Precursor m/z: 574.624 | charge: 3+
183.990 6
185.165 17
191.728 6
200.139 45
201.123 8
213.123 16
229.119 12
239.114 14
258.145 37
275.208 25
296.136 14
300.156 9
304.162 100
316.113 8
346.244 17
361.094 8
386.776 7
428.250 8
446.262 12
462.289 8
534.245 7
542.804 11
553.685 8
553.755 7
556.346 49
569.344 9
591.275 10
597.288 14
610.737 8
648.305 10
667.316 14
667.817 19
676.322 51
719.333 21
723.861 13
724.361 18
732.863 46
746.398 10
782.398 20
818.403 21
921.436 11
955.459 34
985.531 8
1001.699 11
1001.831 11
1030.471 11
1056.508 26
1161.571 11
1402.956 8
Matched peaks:
ion	m/z
y(2)	304.162
y(5)	591.275
y(6)	719.333
y(7)	818.403
y(8)	955.459
y(9)	1056.508
y(10)++	597.288
y(12)++	676.322
y(13)++	732.863
y(14)++	782.398
b(3)	258.145
b(5)	428.250
y(12)-H2O++	667.316
y(13)-H2O++	723.861
b(10)-H2O	985.531
TH internal	239.114
GTH internal	296.136
ADE internal	316.113
y(12)-H2O++ 13C	667.817
y(13)-H2O++ 13C	724.361
Candidate: SAVIGTHTHVQTADER, near certain, 99%
Calculated monoisotopic mass: 1720.8493 Da | Cleavages seen: 11 of 15 | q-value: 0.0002 | Protein match: TIGR00282 family metallophosphoesterase (CT0357, Q8KFG9) | Taxon: Chlorobaculum tepidum | Residues the ladder does not order: S1-A2, T12-D14, E15-R16

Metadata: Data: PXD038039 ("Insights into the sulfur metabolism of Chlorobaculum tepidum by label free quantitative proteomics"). Sample source (organism): Chlorobaculum tepidum TLS. Label-free proteomics of the green sulfur bacterium Chlorobaculum tepidum at different metabolic states: sulfur production (10 h), start (20 h) and end (40 h) of sulfur consumption after incubation. Whole cell lysates and purified extracellular sulfur globules were analysed. Experimental condition: material: whole cell lysate; time: 20 hours post incubation. Peptides were generated by digestion with trypsin. The fragmentation method was HCD.